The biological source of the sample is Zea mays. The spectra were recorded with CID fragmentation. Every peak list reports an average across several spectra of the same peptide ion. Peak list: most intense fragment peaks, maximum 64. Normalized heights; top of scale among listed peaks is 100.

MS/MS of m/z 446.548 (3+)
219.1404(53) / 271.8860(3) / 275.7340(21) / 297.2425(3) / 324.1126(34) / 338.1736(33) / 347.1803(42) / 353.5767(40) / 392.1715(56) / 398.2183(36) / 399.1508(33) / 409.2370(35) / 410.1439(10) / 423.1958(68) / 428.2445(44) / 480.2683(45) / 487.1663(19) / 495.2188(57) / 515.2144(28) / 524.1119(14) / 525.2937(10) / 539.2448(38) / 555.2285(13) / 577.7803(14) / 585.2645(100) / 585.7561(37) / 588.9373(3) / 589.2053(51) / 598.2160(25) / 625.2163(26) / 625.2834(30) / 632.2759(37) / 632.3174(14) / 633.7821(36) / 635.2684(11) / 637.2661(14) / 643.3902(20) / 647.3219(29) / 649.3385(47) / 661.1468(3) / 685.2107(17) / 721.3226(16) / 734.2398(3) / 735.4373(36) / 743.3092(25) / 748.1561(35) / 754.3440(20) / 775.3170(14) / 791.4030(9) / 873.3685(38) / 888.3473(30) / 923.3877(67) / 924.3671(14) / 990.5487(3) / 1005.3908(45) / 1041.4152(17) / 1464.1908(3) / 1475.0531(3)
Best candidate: APFVYQHC[+57.0215]STK (99%)
Theoretical neutral mass: 1336.6234 Da | Matched intensity: 30% | Cleavages seen: 5 of 10 | Order not shown by the fragments: F3-V4, Y5-Q6, C8-K11
Identified fragments: 495.2188 -> y4; 585.2645 -> y9^2; 585.7561 -> y9^2 M+1; 589.2053 -> int. YQHC[+57.0215]; 625.2834 -> y10-NH3^2; 632.2759 -> y5; 633.7821 -> y10^2; 743.3092 -> y6-NH3; 923.3877 -> y7; 1005.3908 -> y8-NH3